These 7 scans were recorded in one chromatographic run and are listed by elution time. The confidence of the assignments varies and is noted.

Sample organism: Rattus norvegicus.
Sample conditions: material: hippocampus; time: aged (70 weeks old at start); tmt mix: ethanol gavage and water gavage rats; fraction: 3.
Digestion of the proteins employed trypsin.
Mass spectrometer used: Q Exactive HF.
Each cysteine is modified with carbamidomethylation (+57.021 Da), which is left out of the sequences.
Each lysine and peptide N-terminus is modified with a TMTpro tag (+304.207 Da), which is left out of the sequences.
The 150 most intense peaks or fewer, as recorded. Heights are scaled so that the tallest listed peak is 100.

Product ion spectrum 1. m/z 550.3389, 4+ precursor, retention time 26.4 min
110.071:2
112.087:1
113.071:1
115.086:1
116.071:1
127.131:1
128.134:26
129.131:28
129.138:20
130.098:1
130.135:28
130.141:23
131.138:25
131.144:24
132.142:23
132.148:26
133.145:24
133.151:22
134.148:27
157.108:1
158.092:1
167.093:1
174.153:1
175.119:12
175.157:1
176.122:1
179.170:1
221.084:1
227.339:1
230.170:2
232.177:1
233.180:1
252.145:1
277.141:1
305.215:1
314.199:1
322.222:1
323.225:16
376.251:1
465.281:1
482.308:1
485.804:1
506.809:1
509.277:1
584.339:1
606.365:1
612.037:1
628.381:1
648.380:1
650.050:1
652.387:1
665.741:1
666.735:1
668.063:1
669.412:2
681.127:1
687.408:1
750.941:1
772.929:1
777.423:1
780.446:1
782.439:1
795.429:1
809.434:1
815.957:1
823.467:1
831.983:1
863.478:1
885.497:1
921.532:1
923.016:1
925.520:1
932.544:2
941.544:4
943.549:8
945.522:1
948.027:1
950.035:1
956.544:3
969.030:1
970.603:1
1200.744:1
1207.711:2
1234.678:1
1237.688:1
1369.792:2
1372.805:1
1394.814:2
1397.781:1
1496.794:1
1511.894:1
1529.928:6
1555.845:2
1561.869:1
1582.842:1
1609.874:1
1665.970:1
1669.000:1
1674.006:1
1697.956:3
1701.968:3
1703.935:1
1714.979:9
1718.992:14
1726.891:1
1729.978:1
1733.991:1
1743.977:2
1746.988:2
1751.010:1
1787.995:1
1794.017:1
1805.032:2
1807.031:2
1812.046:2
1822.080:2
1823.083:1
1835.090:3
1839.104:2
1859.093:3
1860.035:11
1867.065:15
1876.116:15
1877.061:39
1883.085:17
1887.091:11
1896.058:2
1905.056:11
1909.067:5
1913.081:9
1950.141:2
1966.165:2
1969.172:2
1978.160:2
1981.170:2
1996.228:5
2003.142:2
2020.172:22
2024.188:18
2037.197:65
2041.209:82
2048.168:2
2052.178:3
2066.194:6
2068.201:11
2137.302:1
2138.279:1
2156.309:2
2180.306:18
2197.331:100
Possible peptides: unknown

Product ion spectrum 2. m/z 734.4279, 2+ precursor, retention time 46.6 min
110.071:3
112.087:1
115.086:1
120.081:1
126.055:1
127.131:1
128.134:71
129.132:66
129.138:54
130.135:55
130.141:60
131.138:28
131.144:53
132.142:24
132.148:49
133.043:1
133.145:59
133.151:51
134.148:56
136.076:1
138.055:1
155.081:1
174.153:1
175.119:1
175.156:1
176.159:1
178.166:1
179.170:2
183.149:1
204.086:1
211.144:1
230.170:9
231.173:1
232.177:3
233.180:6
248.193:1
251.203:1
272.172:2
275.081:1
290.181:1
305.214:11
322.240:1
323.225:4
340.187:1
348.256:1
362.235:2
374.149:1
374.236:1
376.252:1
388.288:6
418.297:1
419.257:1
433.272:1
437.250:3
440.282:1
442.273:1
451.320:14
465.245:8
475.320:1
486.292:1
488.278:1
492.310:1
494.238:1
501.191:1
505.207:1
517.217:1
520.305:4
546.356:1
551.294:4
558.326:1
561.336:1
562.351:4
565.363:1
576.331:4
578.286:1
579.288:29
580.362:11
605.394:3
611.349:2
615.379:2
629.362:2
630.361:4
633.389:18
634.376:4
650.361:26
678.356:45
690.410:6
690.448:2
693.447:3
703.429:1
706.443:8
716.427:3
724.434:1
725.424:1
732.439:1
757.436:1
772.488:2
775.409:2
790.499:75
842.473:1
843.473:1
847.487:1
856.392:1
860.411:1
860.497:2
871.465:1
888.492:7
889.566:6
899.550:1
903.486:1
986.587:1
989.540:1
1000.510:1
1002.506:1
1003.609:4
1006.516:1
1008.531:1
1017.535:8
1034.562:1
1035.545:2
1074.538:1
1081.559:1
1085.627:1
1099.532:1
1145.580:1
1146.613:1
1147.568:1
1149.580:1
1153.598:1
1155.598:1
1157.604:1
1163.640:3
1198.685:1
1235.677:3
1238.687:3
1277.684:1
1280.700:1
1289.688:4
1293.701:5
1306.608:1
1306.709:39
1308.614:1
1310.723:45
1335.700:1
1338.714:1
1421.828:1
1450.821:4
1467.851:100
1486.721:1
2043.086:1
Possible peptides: {"CNVPIEK": "99%"}
Calculated mass: 1466.8412 Da
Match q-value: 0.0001
Annotated peaks: tag reporter 127.131 | tag reporter 128.134 | tag reporter 129.132 | tag reporter 129.138 | tag reporter 130.135 | tag reporter 130.141 | tag reporter 131.138 | tag reporter 131.144 | tag reporter 132.142 | tag reporter 132.148 | immonium C(cam) 133.043 | tag reporter 133.145 | tag reporter 133.151 | tag reporter 134.148 | internal PI-CO 183.149 | internal PI 211.144 | tag ion 305.214 | internal PIE 340.187 | a1 437.250 | y1 451.320 | b1 465.245 | a2 551.294 | y2-H2O 562.351 | b2 579.288 | y2 580.362 | a3 650.361 | b3 678.356 | y3 693.447 | prec-H2O 2+ 725.424 | y4-H2O 772.488 | b4 775.409 | y4 790.499 | a5 860.497 | b5-NH3 871.465 | b5 888.492 | y5 889.566 | y6-NH3 986.587 | a6 989.540 | b6-NH3 1000.510 | y6 1003.609 | b6 1017.535 | prec 1467.851

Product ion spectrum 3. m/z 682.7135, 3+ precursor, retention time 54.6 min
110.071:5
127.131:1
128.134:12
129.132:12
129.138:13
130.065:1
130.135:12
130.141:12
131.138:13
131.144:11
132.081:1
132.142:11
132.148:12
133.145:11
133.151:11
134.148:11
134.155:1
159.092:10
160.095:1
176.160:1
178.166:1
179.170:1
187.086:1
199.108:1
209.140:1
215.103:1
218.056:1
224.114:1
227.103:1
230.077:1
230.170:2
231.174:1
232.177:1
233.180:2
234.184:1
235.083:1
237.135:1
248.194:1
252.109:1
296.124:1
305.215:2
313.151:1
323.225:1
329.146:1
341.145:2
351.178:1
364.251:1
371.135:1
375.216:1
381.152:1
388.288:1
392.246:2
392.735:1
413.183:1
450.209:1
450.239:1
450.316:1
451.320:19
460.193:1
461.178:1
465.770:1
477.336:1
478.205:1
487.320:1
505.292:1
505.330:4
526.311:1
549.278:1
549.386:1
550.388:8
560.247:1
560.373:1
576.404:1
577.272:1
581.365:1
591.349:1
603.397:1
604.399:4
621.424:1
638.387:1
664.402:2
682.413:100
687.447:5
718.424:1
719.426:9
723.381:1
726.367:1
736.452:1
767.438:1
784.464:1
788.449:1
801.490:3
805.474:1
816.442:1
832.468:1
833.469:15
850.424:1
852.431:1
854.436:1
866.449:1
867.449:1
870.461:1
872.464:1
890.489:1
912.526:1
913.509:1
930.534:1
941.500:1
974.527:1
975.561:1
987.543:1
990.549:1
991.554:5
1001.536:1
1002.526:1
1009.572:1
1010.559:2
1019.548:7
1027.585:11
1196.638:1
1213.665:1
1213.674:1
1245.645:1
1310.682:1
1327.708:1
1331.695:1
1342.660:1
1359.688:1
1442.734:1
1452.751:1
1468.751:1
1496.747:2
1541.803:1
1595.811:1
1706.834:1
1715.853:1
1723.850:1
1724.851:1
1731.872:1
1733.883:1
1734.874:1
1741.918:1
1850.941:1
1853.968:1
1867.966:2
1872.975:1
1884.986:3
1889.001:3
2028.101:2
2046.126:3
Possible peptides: {"SIVDNWPENHVK": "99%"}
Calculated mass: 2045.1191 Da
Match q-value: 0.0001
From protein: Malic enzyme (Me2, A0A0G2K502)
Protein positions: 159-170
Annotated peaks: immonium H 110.071 | tag reporter 127.131 | tag reporter 128.134 | tag reporter 129.132 | tag reporter 129.138 | tag reporter 130.135 | tag reporter 130.141 | tag reporter 131.138 | tag reporter 131.144 | tag reporter 132.142 | tag reporter 132.148 | tag reporter 133.145 | tag reporter 133.151 | tag reporter 134.148 | tag reporter 134.155 | immonium W 159.092 | immonium W M+1 160.095 | internal PE-CO 199.108 | internal HV-CO 209.140 | internal VD 215.103 | internal NH-CO 224.114 | internal PE 227.103 | internal DN 230.077 | internal HV 237.135 | internal NH 252.109 | tag ion 305.215 | internal VDN 329.146 | internal PEN 341.145 | internal NHV 351.178 | a1 364.251 | internal ENH 381.152 | b1 392.246 | y4-NH3 2+ 392.735 | internal WPE 413.183 | y1 451.320 | y5 2+ 465.770 | a2 477.336 | internal PENH 478.205 | b2-H2O 487.320 | y6-H2O 2+ 505.292 | b2 505.330 | y2 550.388 | a3 576.404 | internal PENHV 577.272 | b3 604.399 | y3 687.447 | b4 719.426 | y4-NH3 784.464 | y4 801.490 | a5 805.474 | b5-NH3 816.442 | b5 833.469 | y5-H2O 912.526 | y5-NH3 913.509 | y5 930.534 | a6 991.554 | b6-H2O 1001.536 | b6-NH3 1002.526 | y6-H2O 1009.572 | y6-NH3 1010.559 | b6 1019.548 | y6 1027.585 | y7-NH3 1196.638 | y7 1213.665 | b8 1245.645 | y8-NH3 1310.682 | y8 1327.708 | a9 1331.695 | b9-NH3 1342.660 | b9 1359.688 | y9 1442.734 | a10 1468.751 | b10 1496.747 | y10 1541.803 | b11 1595.811 | prec 2046.126

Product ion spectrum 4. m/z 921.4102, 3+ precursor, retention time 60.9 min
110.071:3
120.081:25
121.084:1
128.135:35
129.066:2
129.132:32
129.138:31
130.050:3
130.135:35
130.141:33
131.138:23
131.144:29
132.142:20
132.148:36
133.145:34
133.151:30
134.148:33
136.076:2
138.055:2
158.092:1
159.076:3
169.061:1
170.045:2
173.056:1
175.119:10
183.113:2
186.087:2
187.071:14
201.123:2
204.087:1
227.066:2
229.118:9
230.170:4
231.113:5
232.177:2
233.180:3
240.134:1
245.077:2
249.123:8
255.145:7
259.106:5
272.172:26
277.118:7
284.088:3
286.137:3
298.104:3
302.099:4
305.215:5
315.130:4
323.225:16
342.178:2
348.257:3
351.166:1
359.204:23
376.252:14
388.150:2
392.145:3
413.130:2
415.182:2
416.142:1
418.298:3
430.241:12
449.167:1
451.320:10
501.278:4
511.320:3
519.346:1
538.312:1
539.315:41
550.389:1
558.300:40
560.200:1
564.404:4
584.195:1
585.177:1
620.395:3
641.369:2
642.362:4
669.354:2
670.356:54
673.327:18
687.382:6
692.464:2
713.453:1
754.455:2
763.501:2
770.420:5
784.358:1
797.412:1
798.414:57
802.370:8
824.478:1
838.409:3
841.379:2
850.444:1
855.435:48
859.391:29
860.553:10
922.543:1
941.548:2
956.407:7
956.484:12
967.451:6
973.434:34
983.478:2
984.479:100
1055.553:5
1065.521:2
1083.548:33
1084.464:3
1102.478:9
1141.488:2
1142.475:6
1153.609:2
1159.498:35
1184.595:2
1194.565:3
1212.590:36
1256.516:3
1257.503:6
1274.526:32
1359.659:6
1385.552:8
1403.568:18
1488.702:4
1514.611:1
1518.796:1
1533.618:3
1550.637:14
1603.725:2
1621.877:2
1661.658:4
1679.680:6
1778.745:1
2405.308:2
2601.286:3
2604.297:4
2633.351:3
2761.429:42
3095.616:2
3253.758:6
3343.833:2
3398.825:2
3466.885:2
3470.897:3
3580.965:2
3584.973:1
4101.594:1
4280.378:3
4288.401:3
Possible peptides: {"AYMQGEVEFEDGENGEDGAASPR": "99%"}
Calculated mass: 2761.2098 Da
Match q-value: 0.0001
From protein: Inositol 1,4,5-trisphosphate-gated calcium channel ITPR1 (Itpr1, P29994)
Protein positions: 2128-2150
Annotated peaks: immonium F 120.081 | immonium F M+1 121.084 | tag reporter 128.135 | internal GA 129.066 | tag reporter 129.132 | tag reporter 129.138 | tag reporter 130.135 | tag reporter 130.141 | tag reporter 131.138 | tag reporter 131.144 | tag reporter 132.142 | tag reporter 132.148 | tag reporter 133.145 | tag reporter 133.151 | tag reporter 134.148 | immonium Y 136.076 | y1-NH3 158.092 | internal AS 159.076 | internal GE-H2O 169.061 | internal DG 173.056 | y1 175.119 | internal QG 186.087 | internal GE 187.071 | internal EV-CO 201.123 | internal ED-H2O 227.066 | internal EV 229.118 | internal ED 245.077 | internal EF-CO 249.123 | y2-NH3 255.145 | internal EF-H2O 259.106 | y2 272.172 | internal EF 277.118 | internal EDG-H2O 284.088 | internal GEV 286.137 | internal EDG 302.099 | tag ion 305.215 | internal QGE 315.130 | y3-NH3 342.178 | a1 348.257 | y3 359.204 | b1 376.252 | internal FED 392.145 | internal GEVE 415.182 | internal DGEN 416.142 | y4 430.241 | internal FEDG 449.167 | y5 501.278 | a2 511.320 | b2 539.315 | y6 558.300 | a3 642.362 | b3 670.356 | y7 673.327 | a4 770.420 | y8-H2O 784.358 | b4 798.414 | y8 802.370 | b5-NH3 838.409 | y9-H2O 841.379 | b5 855.435 | y9 859.391 | y10-NH3 956.407 | a6 956.484 | b6-NH3 967.451 | y10 973.434 | b6 984.479 | a7 1055.553 | b7 1083.548 | y11-H2O 1084.464 | y11 1102.478 | y12-H2O 1141.488 | y12-NH3 1142.475 | y12 1159.498 | a8 1184.595 | b8 1212.590 | y13-H2O 1256.516 | y13-NH3 1257.503 | y13 1274.526 | b9 1359.659 | y14-H2O 1385.552 | y14 1403.568 | b10 1488.702 | y15-NH3 1533.618 | y15 1550.637 | b11 1603.725 | y16-H2O 1661.658 | y16 1679.680 | y17 1778.745

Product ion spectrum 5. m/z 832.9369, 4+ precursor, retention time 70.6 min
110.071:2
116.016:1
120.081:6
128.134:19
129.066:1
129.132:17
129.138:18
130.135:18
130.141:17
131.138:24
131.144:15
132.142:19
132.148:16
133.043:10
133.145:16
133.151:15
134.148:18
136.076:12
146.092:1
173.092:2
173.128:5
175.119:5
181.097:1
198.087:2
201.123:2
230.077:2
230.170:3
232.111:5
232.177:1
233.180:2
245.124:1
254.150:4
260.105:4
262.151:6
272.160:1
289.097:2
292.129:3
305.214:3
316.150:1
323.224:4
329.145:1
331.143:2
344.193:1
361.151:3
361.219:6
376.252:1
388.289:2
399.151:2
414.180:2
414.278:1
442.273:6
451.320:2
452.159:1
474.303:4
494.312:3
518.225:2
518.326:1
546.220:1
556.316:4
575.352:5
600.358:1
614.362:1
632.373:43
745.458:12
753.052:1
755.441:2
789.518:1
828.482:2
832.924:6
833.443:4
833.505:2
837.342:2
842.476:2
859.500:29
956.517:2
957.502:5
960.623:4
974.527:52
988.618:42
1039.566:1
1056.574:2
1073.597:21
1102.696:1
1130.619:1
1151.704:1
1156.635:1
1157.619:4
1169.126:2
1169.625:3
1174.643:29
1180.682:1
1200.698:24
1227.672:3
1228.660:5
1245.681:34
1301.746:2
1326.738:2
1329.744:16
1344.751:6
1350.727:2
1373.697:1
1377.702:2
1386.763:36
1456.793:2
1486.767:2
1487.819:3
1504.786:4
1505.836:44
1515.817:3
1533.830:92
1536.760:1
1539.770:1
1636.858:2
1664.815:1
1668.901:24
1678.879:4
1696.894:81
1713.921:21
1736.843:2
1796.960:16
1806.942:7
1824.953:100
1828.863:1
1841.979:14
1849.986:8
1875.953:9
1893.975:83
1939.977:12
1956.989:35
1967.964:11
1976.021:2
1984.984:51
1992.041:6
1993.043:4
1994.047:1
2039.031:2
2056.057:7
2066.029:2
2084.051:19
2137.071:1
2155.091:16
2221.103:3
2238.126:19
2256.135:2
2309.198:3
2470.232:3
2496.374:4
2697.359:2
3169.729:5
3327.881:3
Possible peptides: {"HNKPDEGFYQCVATVDNLGTIVSR": "99%"}
Calculated mass: 3327.7167 Da
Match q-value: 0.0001
From protein: Neogenin (Neo1, P97603)
Protein positions: 88-111
Annotated peaks: immonium H 110.071 | immonium F 120.081 | tag reporter 128.134 | tag reporter 129.132 | tag reporter 129.138 | tag reporter 130.135 | tag reporter 130.141 | tag reporter 131.138 | tag reporter 131.144 | tag reporter 132.142 | tag reporter 132.148 | immonium C(cam) 133.043 | tag reporter 133.145 | tag reporter 133.151 | tag reporter 134.148 | immonium Y 136.076 | internal AT 173.092 | internal TV-CO 173.128 | y1 175.119 | internal TV 201.123 | internal DN 230.077 | internal CV-CO 232.111 | y2-NH3 245.124 | internal VAT-H2O 254.150 | internal CV 260.105 | y2 262.151 | internal VAT 272.160 | internal QC 289.097 | internal YQ 292.129 | tag ion 305.214 | internal TVD 316.150 | internal VDN 329.145 | internal CVA 331.143 | y3-NH3 344.193 | y3 361.219 | internal PDEG 399.151 | a1 414.278 | b1 442.273 | internal YQC 452.159 | y4 474.303 | internal PDEGF 546.220 | b2 556.316 | y5 575.352 | y6-H2O 614.362 | y6 632.373 | y7 745.458 | y8-NH3 842.476 | y8 859.500 | y9-H2O 956.517 | y9-NH3 957.502 | a3 960.623 | y9 974.527 | b3 988.618 | y10-NH3 1056.574 | y10 1073.597 | y11-H2O 1156.635 | y11-NH3 1157.619 | y11 1174.643 | b5 1200.698 | y12-H2O 1227.672 | y12-NH3 1228.660 | y12 1245.681 | a6 1301.746 | y13-H2O 1326.738 | b6 1329.744 | y13 1344.751 | b19 2+ 1377.702 | b7 1386.763 | y14-H2O 1486.767 | y14 1504.786 | a8 1505.836 | b8-H2O 1515.817 | b8 1533.830 | a9 1668.901 | b9-H2O 1678.879 | b9 1696.894 | a10 1796.960 | b10-H2O 1806.942 | b10 1824.953 | a11 1956.989 | b11-NH3 1967.964 | b11 1984.984 | a12 2056.057 | b12-H2O 2066.029 | b12 2084.051 | b13-H2O 2137.071 | b13 2155.091 | b14-H2O 2238.126 | b14 2256.135 | b16 2470.232 | b18 2697.359

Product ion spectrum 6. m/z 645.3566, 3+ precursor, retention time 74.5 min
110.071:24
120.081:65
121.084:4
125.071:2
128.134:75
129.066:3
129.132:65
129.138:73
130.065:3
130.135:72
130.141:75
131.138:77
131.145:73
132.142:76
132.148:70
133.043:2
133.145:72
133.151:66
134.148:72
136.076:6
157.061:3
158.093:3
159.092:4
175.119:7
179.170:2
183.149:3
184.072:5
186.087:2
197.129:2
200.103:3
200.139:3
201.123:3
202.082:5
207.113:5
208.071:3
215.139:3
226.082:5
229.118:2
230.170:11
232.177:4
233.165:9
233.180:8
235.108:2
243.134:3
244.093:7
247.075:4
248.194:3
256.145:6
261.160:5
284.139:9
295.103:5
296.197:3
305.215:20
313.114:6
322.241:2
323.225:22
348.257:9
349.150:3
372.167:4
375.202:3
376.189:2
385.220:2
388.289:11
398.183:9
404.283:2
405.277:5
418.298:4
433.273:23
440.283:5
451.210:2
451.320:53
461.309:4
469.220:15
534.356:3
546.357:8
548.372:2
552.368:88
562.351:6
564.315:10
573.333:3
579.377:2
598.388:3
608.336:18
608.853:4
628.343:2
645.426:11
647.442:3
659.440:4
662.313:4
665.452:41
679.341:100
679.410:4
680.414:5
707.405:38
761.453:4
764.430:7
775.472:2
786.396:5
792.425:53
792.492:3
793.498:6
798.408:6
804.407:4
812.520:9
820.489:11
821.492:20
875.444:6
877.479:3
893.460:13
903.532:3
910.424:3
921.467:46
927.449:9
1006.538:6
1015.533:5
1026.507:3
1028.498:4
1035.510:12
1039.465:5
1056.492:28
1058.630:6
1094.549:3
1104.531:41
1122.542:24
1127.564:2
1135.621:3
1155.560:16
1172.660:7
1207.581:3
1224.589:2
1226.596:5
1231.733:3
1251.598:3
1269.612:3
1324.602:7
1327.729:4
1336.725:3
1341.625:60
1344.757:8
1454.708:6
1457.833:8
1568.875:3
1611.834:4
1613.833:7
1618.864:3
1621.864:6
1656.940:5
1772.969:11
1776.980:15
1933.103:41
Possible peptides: {"QMDIENSFITK": "99%"}
Calculated mass: 1933.0476 Da
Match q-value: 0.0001
From protein: ArfGAP with RhoGAP domain, ankyrin repeat and PH domain 2 (Arap2, A0ABK0LIB6)
Protein positions: 1302-1312
Annotated peaks: immonium F 120.081 | immonium F M+1 121.084 | tag reporter 128.134 | tag reporter 129.132 | tag reporter 129.138 | tag reporter 130.135 | tag reporter 130.141 | tag reporter 131.138 | tag reporter 131.145 | tag reporter 132.142 | tag reporter 132.148 | tag reporter 133.145 | tag reporter 133.151 | tag reporter 134.148 | internal NS-H2O 184.072 | internal IT-H2O 197.129 | internal DI-CO 201.123 | internal NS 202.082 | internal SF-CO 207.113 | internal IT 215.139 | internal EN-H2O 226.082 | internal DI 229.118 | internal FI-CO 233.165 | internal SF 235.108 | internal IE 243.134 | internal EN 244.093 | internal MD 247.075 | internal FI 261.160 | tag ion 305.215 | internal NSF 349.150 | a1 405.277 | b1 433.273 | y1 451.320 | y2-H2O 534.356 | y2 552.368 | b2 564.315 | y3-H2O 647.442 | b3-NH3 662.313 | y3 665.452 | b3 679.341 | a4 764.430 | b4 792.425 | y4 812.520 | b5 921.467 | b6 1035.510 | a7 1094.549 | b7-H2O 1104.531 | b7 1122.542 | b8-H2O 1251.598 | b8 1269.612

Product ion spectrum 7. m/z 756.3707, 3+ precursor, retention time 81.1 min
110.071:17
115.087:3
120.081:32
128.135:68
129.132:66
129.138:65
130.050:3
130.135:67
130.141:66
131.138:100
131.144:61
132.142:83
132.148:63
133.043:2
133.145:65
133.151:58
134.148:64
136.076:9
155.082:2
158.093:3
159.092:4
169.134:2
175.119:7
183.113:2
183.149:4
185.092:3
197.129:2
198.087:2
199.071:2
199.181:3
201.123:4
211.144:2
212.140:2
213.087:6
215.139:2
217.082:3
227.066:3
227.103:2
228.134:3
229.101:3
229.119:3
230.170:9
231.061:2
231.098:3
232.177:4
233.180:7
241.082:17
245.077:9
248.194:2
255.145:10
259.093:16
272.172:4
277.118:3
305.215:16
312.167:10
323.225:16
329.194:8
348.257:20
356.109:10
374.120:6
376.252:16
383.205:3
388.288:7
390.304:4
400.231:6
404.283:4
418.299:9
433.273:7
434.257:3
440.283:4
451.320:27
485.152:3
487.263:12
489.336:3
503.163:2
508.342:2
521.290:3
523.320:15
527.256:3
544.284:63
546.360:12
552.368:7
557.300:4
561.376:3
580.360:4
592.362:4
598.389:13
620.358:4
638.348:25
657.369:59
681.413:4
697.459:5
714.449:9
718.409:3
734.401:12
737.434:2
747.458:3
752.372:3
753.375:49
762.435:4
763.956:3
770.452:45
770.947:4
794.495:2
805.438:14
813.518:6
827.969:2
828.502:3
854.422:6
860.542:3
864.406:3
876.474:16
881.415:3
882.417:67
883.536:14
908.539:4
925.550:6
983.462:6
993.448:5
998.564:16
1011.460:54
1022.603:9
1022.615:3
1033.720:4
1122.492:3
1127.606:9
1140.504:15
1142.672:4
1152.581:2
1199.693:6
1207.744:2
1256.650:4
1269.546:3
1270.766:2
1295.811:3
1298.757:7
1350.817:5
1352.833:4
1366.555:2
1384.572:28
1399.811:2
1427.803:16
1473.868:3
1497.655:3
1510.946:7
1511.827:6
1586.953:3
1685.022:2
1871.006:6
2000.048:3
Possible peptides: {"AFDDEEEEDLLIGSAGPR": "99%"}
Calculated mass: 2266.0926 Da
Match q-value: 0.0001
From protein: Similar to leucine rich repeat containing 10 (Predicted) (Lrrc10b, A6I032)
Protein positions: 255-272
Annotated peaks: immonium F 120.081 | tag reporter 128.135 | tag reporter 129.132 | tag reporter 129.138 | tag reporter 130.135 | tag reporter 130.141 | tag reporter 131.138 | tag reporter 131.144 | tag reporter 132.142 | tag reporter 132.148 | tag reporter 133.145 | tag reporter 133.151 | tag reporter 134.148 | internal GP 155.082 | y1-NH3 158.093 | y1 175.119 | internal DL-CO 201.123 | internal DE-CO 217.082 | internal DE-H2O 227.066 | internal DL 229.119 | internal DD 231.061 | internal EE-CO 231.098 | internal EE-H2O 241.082 | internal DE 245.077 | y2-NH3 255.145 | internal EE 259.093 | y2 272.172 | tag ion 305.215 | y3-NH3 312.167 | y3 329.194 | a1 348.257 | internal DEE-H2O 356.109 | internal DEE 374.120 | b1 376.252 | y4-NH3 383.205 | y4 400.231 | y5 487.263 | internal DEEE 503.163 | b2 523.320 | y6-NH3 527.256 | y6 544.284 | b3 638.348 | y7 657.369 | b4 753.375 | y8 770.452 | a5 854.422 | b5-H2O 864.406 | b5 882.417 | y9 883.536 | a6 983.462 | b6-H2O 993.448 | y10 998.564 | b6 1011.460 | b7-H2O 1122.492 | y11 1127.606 | b7 1140.504 | y12 1256.650 | b8 1269.546 | b9-H2O 1366.555 | b9 1384.572 | b10 1497.655